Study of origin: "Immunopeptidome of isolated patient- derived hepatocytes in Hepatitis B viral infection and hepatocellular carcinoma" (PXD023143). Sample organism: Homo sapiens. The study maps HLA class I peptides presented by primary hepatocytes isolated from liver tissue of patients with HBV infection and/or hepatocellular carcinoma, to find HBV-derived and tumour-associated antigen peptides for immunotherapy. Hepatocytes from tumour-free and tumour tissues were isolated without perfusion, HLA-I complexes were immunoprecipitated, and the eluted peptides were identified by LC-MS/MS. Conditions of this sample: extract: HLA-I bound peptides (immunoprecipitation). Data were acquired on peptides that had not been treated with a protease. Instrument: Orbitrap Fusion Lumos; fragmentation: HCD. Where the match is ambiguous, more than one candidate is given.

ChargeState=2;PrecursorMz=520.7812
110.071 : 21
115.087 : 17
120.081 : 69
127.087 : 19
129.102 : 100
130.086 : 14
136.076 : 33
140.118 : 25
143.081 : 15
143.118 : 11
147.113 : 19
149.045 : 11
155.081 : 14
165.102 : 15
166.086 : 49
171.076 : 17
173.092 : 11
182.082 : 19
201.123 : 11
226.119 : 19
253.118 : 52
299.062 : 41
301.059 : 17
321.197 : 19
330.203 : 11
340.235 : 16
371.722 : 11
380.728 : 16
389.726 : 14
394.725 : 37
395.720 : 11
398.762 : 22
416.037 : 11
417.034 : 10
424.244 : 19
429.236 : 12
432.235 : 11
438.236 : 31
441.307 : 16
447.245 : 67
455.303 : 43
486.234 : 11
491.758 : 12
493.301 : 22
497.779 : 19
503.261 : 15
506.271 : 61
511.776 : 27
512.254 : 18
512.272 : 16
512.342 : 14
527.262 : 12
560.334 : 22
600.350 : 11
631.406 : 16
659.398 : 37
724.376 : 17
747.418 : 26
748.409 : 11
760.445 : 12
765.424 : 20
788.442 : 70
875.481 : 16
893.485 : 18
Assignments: 166.086 is y1, 253.118 is y2, 765.424 is y6, 893.485 is y7, 447.245 is y7++, 432.235 is b3, 560.334 is b4, 659.398 is b5, 330.203 is b5++, 788.442 is b6, 394.725 is b6++, 875.481 is b7, 438.236 is b7++, 747.418 is y6-H2O, 321.197 is b5-H2O++, 429.236 is b7-H2O++, 631.406 is a5, 760.445 is a6, 511.776 is p-H2O++, 512.272 is p-NH3++, 120.081 is Imm-F
Leading candidate: FQRKVESF
Reliability: high, 99%
Mods: none; Error: +2.7 ppm; Matched intensity: 42%; Bonds covered: 7 of 7; From protein: D-amino-acid oxidase (DAO, P14920); Taxon: Homo sapiens; Observed mass: 1039.548 Da; Residues the ladder does not order: none